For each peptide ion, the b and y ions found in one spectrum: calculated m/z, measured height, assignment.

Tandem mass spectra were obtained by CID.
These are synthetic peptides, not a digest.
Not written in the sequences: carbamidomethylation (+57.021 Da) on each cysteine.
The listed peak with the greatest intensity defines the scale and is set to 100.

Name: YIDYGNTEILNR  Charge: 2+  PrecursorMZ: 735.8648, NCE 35
277.155	15	b(2)
289.162	11	y(2)
392.182	28	b(3)
402.246	29	y(3)
515.330	23	y(4)
540.278	3	y(9)^2
555.245	11	b(4)
597.791	15	y(10)^2
612.266	8	b(5)
644.373	17	y(5)
654.333	4	y(11)^2
745.420	19	y(6)
827.357	7	b(7)
859.463	18	y(7)
916.485	66	y(8)
956.400	11	b(8)
1069.484	20	b(9)
1079.548	43	y(9)
1182.568	10	b(10)
1194.575	100	y(10)
1296.611	5	b(11)
1307.659	1	y(11)

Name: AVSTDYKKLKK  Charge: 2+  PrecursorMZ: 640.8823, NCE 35
258.145	2	b(3)
275.208	2	y(2)
359.193	1	b(4)
383.193	1	b(7)^2
388.292	10	y(3)
404.276	3	y(6)^2
461.790	2	y(7)^2
474.219	6	b(5)
503.782	3	b(9)^2
512.313	10	y(8)^2
516.387	11	y(4)
555.830	53	y(9)^2
567.830	100	b(10)^2
605.364	6	y(10)^2
765.378	2	b(7)
807.545	21	y(6)
893.473	9	b(8)
922.572	6	y(7)
1006.557	12	b(9)
1023.620	2	y(8)
1110.652	13	y(9)
1134.652	17	b(10)

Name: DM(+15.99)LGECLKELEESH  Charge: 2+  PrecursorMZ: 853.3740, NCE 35
243.109	5	y(2)
263.070	4	b(2)
372.151	11	y(3)
376.154	3	b(3)
433.175	3	b(4)
436.211	1	y(7)^2
482.217	2	b(8)^2
501.194	13	y(4)
562.218	5	b(5)
603.281	2	b(10)^2
614.278	16	y(5)
637.290	6	y(10)^2
665.801	13	y(11)^2
667.802	5	b(11)^2
722.248	50	b(6)
722.343	50	y(12)^2
732.323	5	b(12)^2
743.321	22	y(6)
775.839	16	b(13)^2
795.861	100	y(13)^2
835.332	88	b(7)
871.416	21	y(7)
963.427	7	b(8)
984.500	14	y(8)
1092.470	12	b(9)
1144.530	24	y(9)
1205.554	12	b(10)
1273.573	7	y(10)
1330.594	16	y(11)
1334.597	13	b(11)
1443.678	5	y(12)
1463.639	17	b(12)
1550.671	20	b(13)
1590.714	1	y(13)

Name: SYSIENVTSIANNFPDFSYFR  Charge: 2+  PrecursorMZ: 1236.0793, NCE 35
451.219	1	b(4)
485.251	4	y(3)
572.283	12	y(4)
580.261	1	b(5)
653.796	1	y(10)^2
694.304	1	b(6)
719.351	11	y(5)
789.373	1	y(13)^2
793.373	8	b(7)
834.378	4	y(6)
889.431	1	y(15)^2
894.420	6	b(8)
931.431	100	y(7)
946.452	3	y(16)^2
981.452	3	b(9)
1010.974	2	y(17)^2
1067.516	2	y(18)^2
1078.499	42	y(8)
1094.536	9	b(10)
1111.032	4	y(19)^2
1165.573	7	b(11)
1192.542	18	y(9)
1192.563	18	y(20)^2
1279.616	4	b(12)
1306.585	37	y(10)
1377.622	91	y(11)
1393.659	7	b(13)
1490.706	14	y(12)
1540.728	32	b(14)
1577.738	23	y(13)
1637.781	2	b(15)
1678.786	33	y(14)
1752.807	4	b(16)
1777.854	4	y(15)
1891.897	6	y(16)
1899.876	4	b(17)
1986.908	2	b(18)